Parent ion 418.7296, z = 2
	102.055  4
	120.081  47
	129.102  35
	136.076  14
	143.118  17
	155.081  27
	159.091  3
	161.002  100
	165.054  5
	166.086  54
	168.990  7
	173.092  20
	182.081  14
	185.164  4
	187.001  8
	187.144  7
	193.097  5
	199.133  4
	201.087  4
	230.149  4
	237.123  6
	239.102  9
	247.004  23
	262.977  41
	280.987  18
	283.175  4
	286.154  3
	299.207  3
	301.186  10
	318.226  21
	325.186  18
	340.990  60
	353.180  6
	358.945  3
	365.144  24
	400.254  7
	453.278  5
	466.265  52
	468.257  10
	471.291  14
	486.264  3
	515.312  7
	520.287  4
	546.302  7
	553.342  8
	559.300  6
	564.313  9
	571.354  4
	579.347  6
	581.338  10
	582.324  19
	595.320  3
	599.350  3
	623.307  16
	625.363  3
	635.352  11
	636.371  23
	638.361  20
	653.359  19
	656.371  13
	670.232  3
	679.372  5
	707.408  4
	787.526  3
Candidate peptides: {"EAGIKTAF": 0.99}
Mods: none
Formula: C38H61N9O12
Intensity explained: 31%
Cleavages seen: 6 of 7
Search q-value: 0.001
From protein: Bifunctional phosphoribosylaminoimidazole carboxylase/phosphoribosylaminoimidazole succinocarboxamide synthetase (PAICS, P22234)
Position in protein: 70-77
Taxon: Homo sapiens
Measured neutral mass: 835.445 Da
Stretches of unproven order: K5-T6
Annotation:
| m/z | ion |
|---|---|
| 102.055 | a1 |
| 120.081 | imm(F) |
| 166.086 | y1 |
| 173.092 | a2 |
| 201.087 | b2 |
| 237.123 | y2 |
| 283.175 | int. KTA-H2O |
| 299.207 | int. GIK |
| 301.186 | int. KTA |
| 353.180 | b4-H2O |
| 400.254 | int. GIKT |
| 466.265 | y4 |
| 579.347 | y5 |
| 582.324 | b6-H2O |
| 636.371 | y6 |
| 653.359 | b7-H2O |
| 707.408 | y7 |

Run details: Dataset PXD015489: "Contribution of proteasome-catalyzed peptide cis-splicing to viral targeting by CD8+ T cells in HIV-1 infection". This one is from Homo sapiens. The sample: strain: C8166; material: T cell line cells; treatment: HIV-1 IIIB infection; extract: HLA class I-bound peptides (W6/32 immunoprecipitation). The peptides under study were measured in the absence of a protease digestion step. Instrument of acquisition: Orbitrap Fusion Lumos.